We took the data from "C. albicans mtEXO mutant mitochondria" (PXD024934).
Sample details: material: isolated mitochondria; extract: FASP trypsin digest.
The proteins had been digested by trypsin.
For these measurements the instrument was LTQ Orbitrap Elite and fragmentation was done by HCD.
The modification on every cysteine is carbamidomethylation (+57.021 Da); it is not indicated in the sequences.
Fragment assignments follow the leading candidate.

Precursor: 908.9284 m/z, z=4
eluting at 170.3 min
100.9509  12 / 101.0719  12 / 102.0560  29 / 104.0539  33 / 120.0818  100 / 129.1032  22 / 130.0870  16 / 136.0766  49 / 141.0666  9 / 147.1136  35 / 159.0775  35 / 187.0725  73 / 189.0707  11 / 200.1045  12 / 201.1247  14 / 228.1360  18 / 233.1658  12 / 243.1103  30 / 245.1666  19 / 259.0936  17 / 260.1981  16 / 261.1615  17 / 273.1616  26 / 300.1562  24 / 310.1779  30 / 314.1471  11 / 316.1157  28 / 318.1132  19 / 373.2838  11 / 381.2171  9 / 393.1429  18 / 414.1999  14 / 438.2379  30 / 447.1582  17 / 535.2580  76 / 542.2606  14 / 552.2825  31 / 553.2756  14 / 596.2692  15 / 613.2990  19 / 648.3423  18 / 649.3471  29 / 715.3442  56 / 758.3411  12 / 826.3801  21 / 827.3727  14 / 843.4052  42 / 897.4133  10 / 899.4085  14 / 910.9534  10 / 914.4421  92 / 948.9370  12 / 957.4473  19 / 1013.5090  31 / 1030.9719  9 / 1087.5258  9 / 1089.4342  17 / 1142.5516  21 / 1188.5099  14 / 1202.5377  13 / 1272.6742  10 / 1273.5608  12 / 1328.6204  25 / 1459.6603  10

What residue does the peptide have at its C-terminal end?
K, that is, lysine.

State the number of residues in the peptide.
Number of residues: 32.

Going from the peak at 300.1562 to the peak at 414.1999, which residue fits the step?
The interval measures 114.0437 and matches asparagine (N), residue mass 114.0429.

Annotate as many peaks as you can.
147.1136,y1 +K
310.1779,y2 +Y
381.2171,y3 +A
438.2379,y4 +G
552.2825,y5 +N
715.3442,y6 +Y
843.4052,y7 +Q
914.4421,y8 +A
1013.5090,y9 +V
1142.5516,y10 +E
1328.6204,y12 +GE
1459.6603,y13 +M
187.0725,b2 +DA
300.1562,b3 +L
414.1999,b4 +N
542.2606,b5 +Q
613.2990,b6 +A
957.4473,b17 2+
1030.9719,b18 2+ +F
1087.5258,b19 2+ +L
129.1032,y1-H2O
130.0870,y1-NH3
535.2580,y5-NH3
826.3801,y7-NH3
897.4133,y8-NH3
596.2692,b6-NH3
948.9370,b17-NH3 2+
159.0775,a2
189.0707,int MG
200.1045,int QA
201.1247,int LS
228.1360,int LN
233.1658,int FL-CO
243.1103,int NQ
259.0936,int EE
261.1615,int FL
314.1471,int NQA
316.1157,int GEE
318.1132,int MGE
447.1582,int MGEE
101.0719,Q immonium
102.0560,E immonium
104.0539,M immonium
120.0818,F immonium
136.0766,Y immonium

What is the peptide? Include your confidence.
#1 DALNQALSEELDRDEDVFLMGEEVAQYNGAYK (0.99)